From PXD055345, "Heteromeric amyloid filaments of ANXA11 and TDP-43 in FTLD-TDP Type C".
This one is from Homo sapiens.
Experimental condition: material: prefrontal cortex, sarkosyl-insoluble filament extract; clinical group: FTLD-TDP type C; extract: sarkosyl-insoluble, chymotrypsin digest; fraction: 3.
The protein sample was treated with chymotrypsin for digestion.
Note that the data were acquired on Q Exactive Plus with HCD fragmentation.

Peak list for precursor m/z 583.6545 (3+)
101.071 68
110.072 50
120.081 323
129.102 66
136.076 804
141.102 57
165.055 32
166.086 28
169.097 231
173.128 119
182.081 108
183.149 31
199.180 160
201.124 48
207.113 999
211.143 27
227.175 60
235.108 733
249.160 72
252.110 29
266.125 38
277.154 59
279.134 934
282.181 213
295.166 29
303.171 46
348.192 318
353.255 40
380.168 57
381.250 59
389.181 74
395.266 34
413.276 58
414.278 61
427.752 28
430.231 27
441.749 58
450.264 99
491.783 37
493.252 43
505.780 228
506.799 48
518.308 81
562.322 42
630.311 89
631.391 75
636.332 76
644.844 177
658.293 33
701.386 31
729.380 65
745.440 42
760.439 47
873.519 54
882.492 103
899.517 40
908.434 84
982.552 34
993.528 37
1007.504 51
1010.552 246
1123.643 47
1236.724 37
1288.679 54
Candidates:
  AYLLPAIVHINHQPY (confident, 99%)
Modifications: none
Chemical formula: C84H125N21O20
Cleavages seen: 8 of 14
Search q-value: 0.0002
From protein: Probable ATP-dependent RNA helicase DDX17 (DDX17, Q92841)
Position in protein: 224-238
Precursor neutral mass: 1747.942 Da
Interpreted peaks: [(182.081, "y1"), (279.134, "y2"), (658.293, "y5"), (908.434, "y7"), (1007.504, "y8"), (1288.679, "y11"), (644.844, "y11^2"), (701.386, "y12^2"), (235.108, "b2"), (348.192, "b3"), (389.181, "y3-H2O"), (636.332, "y11-NH3^2"), (207.113, "a2"), (141.102, "int(PA-CO)"), (169.097, "int(PA)"), (183.149, "int(LP-CO)"), (199.180, "int(LL-CO)"), (211.143, "int(LP)"), (227.175, "int(LL)"), (249.160, "int(YL-CO)"), (252.110, "int(NH)"), (266.125, "int(HQ)"), (277.154, "int(YL)"), (282.181, "int(LPA)"), (380.168, "int(NHQ)"), (381.250, "int(PAIV)"), (395.266, "int(LLPA)"), (493.252, "int(INHQ)"), (518.308, "int(PAIVH)"), (631.391, "int(PAIVHI)"), (101.071, "immonium Q"), (110.072, "immonium H"), (136.076, "immonium Y")]